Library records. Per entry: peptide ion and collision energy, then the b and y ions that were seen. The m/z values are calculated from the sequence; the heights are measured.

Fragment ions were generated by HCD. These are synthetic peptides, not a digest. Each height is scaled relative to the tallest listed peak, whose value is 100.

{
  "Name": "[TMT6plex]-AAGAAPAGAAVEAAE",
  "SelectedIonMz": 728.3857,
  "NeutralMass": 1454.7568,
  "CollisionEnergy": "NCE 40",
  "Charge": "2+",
  "productMz": [148.060, 219.098, 301.207, 372.244, 429.266, 500.303, 571.340, 668.393, 739.430, 796.451, 867.489, 938.526],
  "I": [10, 8, 3, 4, 5, 25, 100, 1, 8, 20, 14, 14],
  "ann": ["y1", "y2", "b1", "b2", "b3", "b4", "b5", "b6", "b7", "b8", "b9", "b10"]
}

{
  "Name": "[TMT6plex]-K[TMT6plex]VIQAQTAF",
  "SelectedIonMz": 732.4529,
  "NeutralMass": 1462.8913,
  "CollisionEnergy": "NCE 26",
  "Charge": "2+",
  "productMz": [166.086, 237.123, 338.171, 464.323, 466.230, 499.842, 537.267, 563.871, 587.428, 614.395, 649.913, 665.325, 686.497, 799.581, 927.639, 998.676, 1126.735],
  "I": [2, 2, 2, 9, 2, 9, 1, 53, 3, 89, 100, 1, 4, 7, 9, 9, 9],
  "ann": ["y1", "y2", "y3", "b4(2+)", "y4", "b5(2+)", "y5", "b6(2+)", "b1", "b7(2+)", "b8(2+)", "y6", "b2", "b3", "b4", "b5", "b6"]
}

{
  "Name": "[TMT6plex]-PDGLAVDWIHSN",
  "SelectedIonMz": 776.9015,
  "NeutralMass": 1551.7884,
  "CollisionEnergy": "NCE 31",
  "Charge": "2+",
  "productMz": [133.061, 220.093, 357.152, 470.236, 656.315, 667.359, 683.393, 710.875, 782.461, 897.488, 1083.567, 1196.651],
  "I": [3, 6, 97, 7, 14, 60, 20, 56, 25, 100, 57, 68],
  "ann": ["y1", "y2", "y3", "y4", "y5", "b10(2+)", "b5", "b11(2+)", "b6", "b7", "b8", "b9"]
}